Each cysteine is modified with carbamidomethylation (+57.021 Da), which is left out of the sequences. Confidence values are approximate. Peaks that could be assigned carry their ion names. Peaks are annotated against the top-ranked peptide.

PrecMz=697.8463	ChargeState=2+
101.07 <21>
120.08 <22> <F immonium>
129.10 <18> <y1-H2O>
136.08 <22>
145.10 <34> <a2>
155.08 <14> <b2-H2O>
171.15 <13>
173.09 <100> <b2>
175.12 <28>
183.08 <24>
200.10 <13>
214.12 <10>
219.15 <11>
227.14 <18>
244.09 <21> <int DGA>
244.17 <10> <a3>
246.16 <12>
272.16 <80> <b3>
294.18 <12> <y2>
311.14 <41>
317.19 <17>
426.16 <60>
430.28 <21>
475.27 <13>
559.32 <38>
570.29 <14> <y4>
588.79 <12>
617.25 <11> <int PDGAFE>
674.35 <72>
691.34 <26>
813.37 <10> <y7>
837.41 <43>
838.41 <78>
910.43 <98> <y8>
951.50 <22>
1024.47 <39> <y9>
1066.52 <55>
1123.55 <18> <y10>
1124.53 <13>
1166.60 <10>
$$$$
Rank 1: TAVVNPDGAFEFK (probable, 90%)
Modifications: none
Formula: C64H95N15O20
Precursor error: -7.0 ppm
Intensity explained: 42%
Bonds covered: 7 of 12
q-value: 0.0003
Neutral mass: 1393.678 Da

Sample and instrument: Sample from Verticillium dahliae JR2. Recorded for this sample: strain: JR2; material: mycelium; medium: simulated xylem medium; time: 2 days; extract: GFP pull-down eluate. Peptides were generated by digestion with trypsin. MS used: Q Exactive HF. Multiply charged fragments may be listed at their singly charged m/z, since the data were charge-deconvoluted.